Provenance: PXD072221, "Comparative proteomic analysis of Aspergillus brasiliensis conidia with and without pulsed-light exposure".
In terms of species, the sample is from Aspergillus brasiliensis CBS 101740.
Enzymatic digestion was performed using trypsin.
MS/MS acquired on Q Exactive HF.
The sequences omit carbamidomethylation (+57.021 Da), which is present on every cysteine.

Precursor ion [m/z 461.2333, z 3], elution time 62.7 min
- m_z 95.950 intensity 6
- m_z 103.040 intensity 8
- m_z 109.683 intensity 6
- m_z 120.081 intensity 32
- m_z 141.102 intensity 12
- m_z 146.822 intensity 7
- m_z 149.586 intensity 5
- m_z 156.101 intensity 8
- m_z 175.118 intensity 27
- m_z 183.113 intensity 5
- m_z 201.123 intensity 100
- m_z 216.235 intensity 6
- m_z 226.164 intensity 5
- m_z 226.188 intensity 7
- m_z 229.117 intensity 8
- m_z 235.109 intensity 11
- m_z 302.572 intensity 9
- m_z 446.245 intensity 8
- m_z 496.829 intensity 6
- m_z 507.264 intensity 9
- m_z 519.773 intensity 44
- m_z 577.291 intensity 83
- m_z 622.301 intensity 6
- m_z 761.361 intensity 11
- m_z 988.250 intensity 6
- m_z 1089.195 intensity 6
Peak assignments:
- y1, 175.118
- y4, 507.264
- y5, 622.301
- y7++, 446.245
- y8++, 519.773
- y9++, 577.291
- b2, 229.117
- y6-NH3, 761.361
- a2, 201.123
- imm. F, 120.081
Shortlist: {"DIDFLRDNFAR": 0.99}
PTMs: none
Formula: C61H92N18O19
Monoisotopic mass: 1380.6786 Da
Precursor mass error: -0.4 ppm
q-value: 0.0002
Source protein: ATP-dependent 6-phosphofructokinase (ASPBRDRAFT_58280, A0A1L9U9F6)
Organism: Aspergillus brasiliensis
Order not fixed by the main ion series: D1-I2, L5-R6, N8-A10